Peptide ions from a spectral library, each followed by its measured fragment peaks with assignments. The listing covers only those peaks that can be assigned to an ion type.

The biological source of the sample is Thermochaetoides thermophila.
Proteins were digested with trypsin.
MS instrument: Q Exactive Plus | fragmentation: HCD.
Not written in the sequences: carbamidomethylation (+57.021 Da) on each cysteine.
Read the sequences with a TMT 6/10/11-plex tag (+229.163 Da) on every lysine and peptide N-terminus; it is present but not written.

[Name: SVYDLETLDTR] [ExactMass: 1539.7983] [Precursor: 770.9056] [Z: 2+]
#ProductMz	rel_int	assignment
175.119	13.7	y1+
230.170	32.0	whole tag
276.166	100.0	y2+
317.201	11.5	b1+
416.270	11.1	b2+
579.334	8.4	b3+
694.360	38.5	b4+
807.443	12.0	b5+
847.449	21.6	y7+
936.486	17.9	b6+
1037.535	9.2	b7+
1125.540	9.1	y9+
1265.644	38.8	b9+
P(correct): 99%